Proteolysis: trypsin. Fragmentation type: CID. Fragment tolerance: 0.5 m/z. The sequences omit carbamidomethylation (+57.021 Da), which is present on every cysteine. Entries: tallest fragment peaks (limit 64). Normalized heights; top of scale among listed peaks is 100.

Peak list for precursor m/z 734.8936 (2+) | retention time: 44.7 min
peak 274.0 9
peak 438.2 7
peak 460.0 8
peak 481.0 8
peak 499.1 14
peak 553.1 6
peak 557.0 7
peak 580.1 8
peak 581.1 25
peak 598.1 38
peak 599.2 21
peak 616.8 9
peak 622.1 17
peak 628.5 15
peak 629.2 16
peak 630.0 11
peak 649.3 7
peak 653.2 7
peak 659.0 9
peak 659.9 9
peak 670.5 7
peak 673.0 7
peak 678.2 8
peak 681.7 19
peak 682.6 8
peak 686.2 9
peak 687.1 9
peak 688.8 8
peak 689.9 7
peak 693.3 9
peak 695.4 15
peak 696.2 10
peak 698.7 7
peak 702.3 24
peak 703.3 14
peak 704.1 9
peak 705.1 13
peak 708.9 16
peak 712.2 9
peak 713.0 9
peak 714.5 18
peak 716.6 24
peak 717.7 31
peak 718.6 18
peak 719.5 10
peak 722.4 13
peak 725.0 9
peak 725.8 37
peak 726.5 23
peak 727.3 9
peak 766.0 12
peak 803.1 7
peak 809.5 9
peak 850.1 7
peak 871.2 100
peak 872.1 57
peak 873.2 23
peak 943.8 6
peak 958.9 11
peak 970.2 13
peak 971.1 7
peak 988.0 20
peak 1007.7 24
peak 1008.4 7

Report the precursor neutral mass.
1467.773 Da. Working: subtract the proton mass 1.00728 from the m/z, then multiply by 2.

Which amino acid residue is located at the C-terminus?
Arginine (R)

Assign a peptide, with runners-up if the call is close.
IVNGDVPSNLADVR, 99%

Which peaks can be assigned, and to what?
274.0 y2
460.0 y4
481.0 b5-H2O
499.1 b5
580.1 b6-H2O
581.1 b6-NH3
598.1 b6
678.2 b7-NH3 or y13++
725.8 parent-H2O++
871.2 y8
872.1 y8 13C
970.2 y9
971.1 y9 13C

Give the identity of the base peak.
You are looking at y8 at m/z 871.2, which corresponds to the last 8 residues (PSNLADVR), charge 1+.

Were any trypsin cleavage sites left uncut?
Missed cleavages: none.

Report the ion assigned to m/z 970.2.
Peak at m/z 970.2, assigned y9: the last 9 residues (VPSNLADVR), charge 1+.

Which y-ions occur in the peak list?
y2, y4, y8 and y9.